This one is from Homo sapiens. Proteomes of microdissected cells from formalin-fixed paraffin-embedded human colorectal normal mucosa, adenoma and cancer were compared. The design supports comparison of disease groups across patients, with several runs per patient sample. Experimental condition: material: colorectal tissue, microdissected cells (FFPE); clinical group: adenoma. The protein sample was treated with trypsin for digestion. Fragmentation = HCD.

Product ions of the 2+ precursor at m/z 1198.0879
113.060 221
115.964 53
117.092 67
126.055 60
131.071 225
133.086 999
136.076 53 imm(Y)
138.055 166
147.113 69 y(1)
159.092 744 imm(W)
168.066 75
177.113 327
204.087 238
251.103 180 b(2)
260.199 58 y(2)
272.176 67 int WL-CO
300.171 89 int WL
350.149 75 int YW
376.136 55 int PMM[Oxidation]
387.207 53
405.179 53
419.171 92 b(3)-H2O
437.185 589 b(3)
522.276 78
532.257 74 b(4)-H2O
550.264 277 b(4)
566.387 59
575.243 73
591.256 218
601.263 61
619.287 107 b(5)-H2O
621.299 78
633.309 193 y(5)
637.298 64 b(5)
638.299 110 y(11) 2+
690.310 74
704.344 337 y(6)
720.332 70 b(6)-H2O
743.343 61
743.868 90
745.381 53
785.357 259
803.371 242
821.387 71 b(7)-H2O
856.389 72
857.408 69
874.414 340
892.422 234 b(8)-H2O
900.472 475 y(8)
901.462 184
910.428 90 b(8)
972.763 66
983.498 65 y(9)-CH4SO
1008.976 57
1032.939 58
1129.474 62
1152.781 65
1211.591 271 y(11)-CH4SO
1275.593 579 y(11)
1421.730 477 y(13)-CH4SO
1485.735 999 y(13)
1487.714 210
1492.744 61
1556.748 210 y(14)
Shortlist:
- SYWLSTTAPLPMM[Oxidation]PVAEDEIK 0.50
- SYWLSTTAPLPM[Oxidation]MPVAEDEIK 0.50
From protein: Collagen alpha-2(IV) chain (COL4A2, P08572) | Location: 1564-1584